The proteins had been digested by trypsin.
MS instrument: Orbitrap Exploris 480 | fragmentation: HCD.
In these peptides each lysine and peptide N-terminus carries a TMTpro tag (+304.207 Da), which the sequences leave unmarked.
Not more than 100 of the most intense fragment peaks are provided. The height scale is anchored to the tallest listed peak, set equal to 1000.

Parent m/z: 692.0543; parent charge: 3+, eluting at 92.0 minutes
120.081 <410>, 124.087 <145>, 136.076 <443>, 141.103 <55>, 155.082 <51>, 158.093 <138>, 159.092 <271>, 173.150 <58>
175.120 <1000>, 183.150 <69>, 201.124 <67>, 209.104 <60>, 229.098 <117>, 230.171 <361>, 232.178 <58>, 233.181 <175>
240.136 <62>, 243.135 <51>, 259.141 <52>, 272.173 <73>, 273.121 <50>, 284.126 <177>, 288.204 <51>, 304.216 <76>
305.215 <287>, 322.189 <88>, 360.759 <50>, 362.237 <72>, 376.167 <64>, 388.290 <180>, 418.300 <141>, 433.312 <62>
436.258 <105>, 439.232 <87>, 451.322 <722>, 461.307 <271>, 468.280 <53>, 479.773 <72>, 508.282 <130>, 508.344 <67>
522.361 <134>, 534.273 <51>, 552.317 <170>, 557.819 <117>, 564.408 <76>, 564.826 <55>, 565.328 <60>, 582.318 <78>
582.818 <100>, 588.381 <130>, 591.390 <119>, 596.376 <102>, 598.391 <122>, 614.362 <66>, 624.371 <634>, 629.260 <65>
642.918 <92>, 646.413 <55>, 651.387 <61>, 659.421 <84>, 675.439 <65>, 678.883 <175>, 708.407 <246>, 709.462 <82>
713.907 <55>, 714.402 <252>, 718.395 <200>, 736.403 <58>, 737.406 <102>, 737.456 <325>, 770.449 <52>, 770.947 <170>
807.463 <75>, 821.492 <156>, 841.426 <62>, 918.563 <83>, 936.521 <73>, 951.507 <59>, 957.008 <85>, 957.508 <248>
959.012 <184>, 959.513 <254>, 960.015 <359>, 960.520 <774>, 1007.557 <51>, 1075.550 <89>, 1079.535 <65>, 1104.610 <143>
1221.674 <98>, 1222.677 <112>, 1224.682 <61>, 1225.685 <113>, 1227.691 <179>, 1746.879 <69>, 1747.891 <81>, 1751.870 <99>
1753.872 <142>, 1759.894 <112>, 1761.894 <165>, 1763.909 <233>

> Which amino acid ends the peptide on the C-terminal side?
Arginine (R).

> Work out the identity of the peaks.
| m/z | ion |
|---|---|
| 158.093 | y1-NH3 |
| 175.120 | y1 |
| 273.121 | y2-NH3 |
| 305.215 | tag ion |
| 436.258 | b1 |
| 534.273 | y4 |
| 557.819 | b4++ |
| 614.362 | b5++ |
| 678.883 | b6++ |
| 714.402 | b7++ |
| 718.395 | y6 |
| 770.947 | b8++ |
| 960.520 | y8 |
| 1075.550 | y9 |

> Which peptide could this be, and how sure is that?
MMKDLEALMLDR
Certainty: 99%

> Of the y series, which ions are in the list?
y1, y4, y6, y8 and y9.

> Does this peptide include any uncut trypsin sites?
1, namely after K3.

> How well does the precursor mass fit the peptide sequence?
Error in ppm: +6.2 (calculated m/z 692.0500).

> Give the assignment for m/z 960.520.
Peak at m/z 960.520, assigned y8: the last 8 residues (LEALMLDR), charge 1+.